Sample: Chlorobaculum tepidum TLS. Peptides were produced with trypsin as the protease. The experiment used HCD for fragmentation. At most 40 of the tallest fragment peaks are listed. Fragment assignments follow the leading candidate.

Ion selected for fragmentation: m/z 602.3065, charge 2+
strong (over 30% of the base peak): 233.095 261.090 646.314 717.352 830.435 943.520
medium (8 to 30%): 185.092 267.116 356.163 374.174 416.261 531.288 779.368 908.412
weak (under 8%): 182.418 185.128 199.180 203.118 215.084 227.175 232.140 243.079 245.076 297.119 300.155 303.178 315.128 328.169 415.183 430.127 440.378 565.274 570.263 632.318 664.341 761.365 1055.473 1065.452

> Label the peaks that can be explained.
{"717.352": "y7+", "830.435": "y8+", "261.090": "b2+", "646.314": "y6+", "943.520": "y9+", "233.095": "a2+", "416.261": "y4+", "531.288": "y5+", "356.163": "b3-H2O+", "374.174": "b3+", "243.079": "b2-H2O+", "415.183": "internal-LADD", "227.175": "internal-IL", "199.180": "internal-IL-CO", "303.178": "y3+", "232.140": "y2+", "300.155": "internal-LAD", "185.128": "internal-LA"}

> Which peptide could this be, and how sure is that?
#1 EMILADDIAGR - secure
Another precursor seems to contribute: M(ox)FEDVFNER (2+), giving y4+ 565.274, y5+ 664.341, y6+ 779.368, y7+ 908.412, y8+ 1055.473